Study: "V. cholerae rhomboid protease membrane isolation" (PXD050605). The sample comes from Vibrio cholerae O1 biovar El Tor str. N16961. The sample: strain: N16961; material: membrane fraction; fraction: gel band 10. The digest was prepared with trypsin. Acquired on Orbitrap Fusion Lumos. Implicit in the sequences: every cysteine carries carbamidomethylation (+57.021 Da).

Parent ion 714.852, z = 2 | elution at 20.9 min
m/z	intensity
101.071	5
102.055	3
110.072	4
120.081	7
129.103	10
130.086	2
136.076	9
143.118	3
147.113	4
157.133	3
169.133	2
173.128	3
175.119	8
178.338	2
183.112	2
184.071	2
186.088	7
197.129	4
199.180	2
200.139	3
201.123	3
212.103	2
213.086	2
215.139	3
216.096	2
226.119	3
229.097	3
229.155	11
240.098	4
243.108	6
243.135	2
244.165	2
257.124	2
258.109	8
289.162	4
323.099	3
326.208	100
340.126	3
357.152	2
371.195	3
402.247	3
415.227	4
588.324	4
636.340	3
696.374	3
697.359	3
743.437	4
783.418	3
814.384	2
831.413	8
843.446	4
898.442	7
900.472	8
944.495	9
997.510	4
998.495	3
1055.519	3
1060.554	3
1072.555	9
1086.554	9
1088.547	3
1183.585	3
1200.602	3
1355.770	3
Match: NNQQLDQWLNR - confident
Formula: C60H93N21O20; Theoretical neutral mass: 1427.6906 Da; Intensity explained: 17%; Cleavages seen: 7 of 10; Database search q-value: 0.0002; Observed mass: 1427.689 Da; Order taken from the database: N1-Q3, D6-Q7
Assignments:
m/z 1072.56: y(8)
m/z 944.50: y(7)
m/z 175.12: y(1)
m/z 831.41: y(6)
m/z 101.07: immonium Q
m/z 289.16: y(2)
m/z 588.32: y(4)
m/z 402.25: y(3)
m/z 1055.52: y(8)-NH3
m/z 1183.59: y(9)-NH3
m/z 340.13: b(3)-NH3
m/z 357.15: b(3)
m/z 814.38: y(6)-NH3